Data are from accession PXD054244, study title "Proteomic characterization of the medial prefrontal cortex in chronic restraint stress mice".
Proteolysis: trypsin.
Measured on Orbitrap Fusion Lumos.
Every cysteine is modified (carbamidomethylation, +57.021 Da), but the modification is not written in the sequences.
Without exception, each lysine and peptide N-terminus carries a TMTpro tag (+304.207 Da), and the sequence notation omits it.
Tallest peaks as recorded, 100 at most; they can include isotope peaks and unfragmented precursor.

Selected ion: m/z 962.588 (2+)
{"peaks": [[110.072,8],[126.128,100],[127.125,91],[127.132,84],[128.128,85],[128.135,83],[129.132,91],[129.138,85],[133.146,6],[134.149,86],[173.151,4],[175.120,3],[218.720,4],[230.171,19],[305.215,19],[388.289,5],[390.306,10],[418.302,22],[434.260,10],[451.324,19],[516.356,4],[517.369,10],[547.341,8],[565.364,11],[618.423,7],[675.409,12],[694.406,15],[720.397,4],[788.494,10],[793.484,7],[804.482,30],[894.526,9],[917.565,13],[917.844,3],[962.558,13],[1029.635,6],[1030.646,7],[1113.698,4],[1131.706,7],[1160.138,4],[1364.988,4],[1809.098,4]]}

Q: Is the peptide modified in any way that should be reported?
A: Modifications to report: none.

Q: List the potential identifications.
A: LVTADIITVENK
Estimated probability: 99%

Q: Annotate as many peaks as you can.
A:
126.128 reporter ion
127.125 reporter ion
127.132 reporter ion
128.128 reporter ion
128.135 reporter ion
129.132 reporter ion
129.138 reporter ion
133.146 reporter ion
134.149 reporter ion
305.215 whole tag
390.306 a1+
418.302 b1+
451.324 y1+
517.369 b2+
565.364 y2+
618.423 b3+
694.406 y3+
793.484 y4+
804.482 b5+
894.526 y5+
917.565 b6+
1030.646 b7+
1113.698 b8-H2O+
1131.706 b8+

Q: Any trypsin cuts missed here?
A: No.

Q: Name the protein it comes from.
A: Arsenite methyltransferase (As3mt, Q91WU5), residues 231 to 242.

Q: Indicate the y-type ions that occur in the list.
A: y1, y2, y3, y4 and y5.